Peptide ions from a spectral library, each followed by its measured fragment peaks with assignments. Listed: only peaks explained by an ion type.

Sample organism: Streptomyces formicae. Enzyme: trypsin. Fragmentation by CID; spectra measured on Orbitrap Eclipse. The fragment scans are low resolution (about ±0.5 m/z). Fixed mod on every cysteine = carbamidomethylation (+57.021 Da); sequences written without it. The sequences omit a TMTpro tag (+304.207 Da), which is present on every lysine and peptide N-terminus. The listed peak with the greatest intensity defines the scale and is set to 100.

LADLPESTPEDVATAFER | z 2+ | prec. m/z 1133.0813
1548.73,100.0%[y14] 1661.80,67.7%[y15] 604.39,63.0%[b3] 717.47,39.6%[b4] 793.44,33.6%[y7]
1472.72,23.4%[b11] 1847.83,18.5%[y17] 1549.71,16.6%[y14+i] 1322.63,15.2%[y12] 1662.78,14.7%[y15+i]
1776.78,11.7%[y16] 943.53,9.6%[b6] 418.32,9.4%[b1] 1235.58,8.2%[y11] 908.47,8.1%[y8]
1113.62,7.7%[b8-H2O] 1030.55,7.5%[b7] 1571.79,7.3%[b12] 489.35,6.5%[b2] 694.36,6.1%[y6]
1643.76,5.1%[y15-H2O] 1530.68,4.9%[y14-H2O] 1357.69,4.7%[b10] 1451.63,4.3%[y13] 689.47,4.1%[a4]
623.39,3.9%[y5] 1473.86,3.8%[b11+i] 1642.82,3.8%[b13] 794.42,3.7%[y7+i] 1012.57,3.2%[b7-H2O]
1116.54,3.1%[y10-H2O] 390.26,3.0%[a1] 1848.68,2.6%[y17+i] 1323.75,2.4%[y12+i] 1814.87,2.0%[b15]
718.35,2.0%[b4+i] 1743.85,1.9%[b14] 814.53,1.9%[b5] 451.29,1.8%[y3]
Assignment confidence: secure, 99%

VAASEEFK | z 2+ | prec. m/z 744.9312
1085.63,100.0%[y7] 736.06,45.5%[parent-H2O(2+)] 404.36,45.1%[b1] 943.52,36.8%[y5] 891.45,35.0%[b6]
1014.56,30.0%[y6] 598.44,29.6%[y2] 546.35,28.3%[b3] 451.31,27.7%[y1] 1038.56,25.6%[b7]
727.47,25.6%[y3] 475.30,23.3%[b2] 856.44,14.2%[y4] 762.48,13.7%[b5] 376.29,13.5%[a1]
633.42,11.8%[b4] 1086.48,8.9%[y7+i] 892.55,5.6%[b6+i] 1039.52,5.5%[b7+i] 1015.53,5.0%[y6+i]
944.47,4.5%[y5+i] 405.28,2.7%[b1+i] 838.45,2.6%[y4-H2O]
Assignment confidence: secure, 99%

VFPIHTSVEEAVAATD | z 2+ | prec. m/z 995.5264
843.06,100.0%[b13(2+)] 807.51,95.4%[b12(2+)] 758.02,85.1%[b11(2+)] 878.53,54.4%[b14(2+)] 928.99,21.1%[b15(2+)]
722.44,19.7%[b10(2+)] 920.07,17.1%[b15-H2O(2+)] 1185.72,5.1%[b8] 898.61,5.0%[b5] 761.49,4.9%[b4]
1443.83,4.4%[b10] 1314.73,4.4%[b9] 1514.86,3.9%[b11] 551.37,3.8%[b2] 404.26,3.7%[b1]
1613.91,3.3%[b12] 1439.69,2.7%[y14] 1586.66,2.1%[y15]
Assignment confidence: secure, 99%

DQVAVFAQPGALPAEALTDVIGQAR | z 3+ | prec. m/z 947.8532
1163.67,100.0%[b8] 1164.63,69.0%[b8+i] 1341.72,67.9%[y13+i] 1340.69,65.0%[y13] 817.50,42.4%[b5]
1206.63,36.2%[b21(2+)] 839.89,30.4%[y17(2+)] 1334.64,24.5%[b24(2+)] 1501.83,23.8%[b12] 431.19,21.7%[y4]
518.33,21.4%[b7(2+)] 1502.85,20.5%[b12+i] 1035.61,19.9%[b7] 818.51,18.0%[b5+i] 1679.94,17.7%[y17+i]
1678.93,17.0%[y17] 751.89,16.5%[b12(2+)] 826.50,15.8%[b14-H2O(2+)] 670.84,14.8%[y13(2+)] 1036.47,14.3%[b7+i]
1149.57,11.7%[b20(2+)] 482.79,10.9%[b6(2+)] 694.85,10.3%[b11(2+)] 859.44,10.2%[y8] 544.32,10.0%[y5]
718.35,9.9%[b4] 964.50,9.6%[b6] 1299.18,9.3%[b23(2+)] 930.52,8.3%[y19-H2O(2+)] 643.41,8.1%[y6]
1234.60,7.6%[b22(2+)] 1043.49,7.3%[y10] 1299.72,7.2%[b10-H2O] 965.53,7.1%[b6+i]
Assignment confidence: secure, 99%